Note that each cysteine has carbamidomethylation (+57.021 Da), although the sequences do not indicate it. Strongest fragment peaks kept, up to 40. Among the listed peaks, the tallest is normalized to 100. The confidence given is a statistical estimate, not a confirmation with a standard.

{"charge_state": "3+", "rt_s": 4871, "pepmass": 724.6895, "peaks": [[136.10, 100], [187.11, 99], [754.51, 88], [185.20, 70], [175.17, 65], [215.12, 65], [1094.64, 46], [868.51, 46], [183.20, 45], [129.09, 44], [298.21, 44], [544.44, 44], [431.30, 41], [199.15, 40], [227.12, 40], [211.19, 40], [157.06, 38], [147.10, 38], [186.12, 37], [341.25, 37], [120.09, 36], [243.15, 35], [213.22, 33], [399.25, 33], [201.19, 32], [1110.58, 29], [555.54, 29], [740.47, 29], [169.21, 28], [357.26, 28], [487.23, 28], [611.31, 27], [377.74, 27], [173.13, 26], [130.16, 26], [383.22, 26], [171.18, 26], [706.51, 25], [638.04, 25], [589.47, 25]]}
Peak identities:
y1-18 157.06
y1 175.17
a2 187.11
b2 215.12
b3-18 298.21
y6^2 377.74
b4-18 399.25
y3 431.30
y4 544.44
b6 589.47
y6 754.51
y7 868.51
y9 1094.64
Call: DVTTGDTLCDPENPIILE(+14.02)R (toss-up)
Neutral mass: 2171.047 Da

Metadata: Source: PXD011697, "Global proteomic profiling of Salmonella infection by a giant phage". organism=Salmonella phage SPN3US. Sample conditions: material: cells; medium: M9CA medium with glucose. Peptides were produced with trypsin as the protease. These spectra were measured on Orbitrap Fusion Lumos. MS2 resolution: low (0.5 m/z tolerance).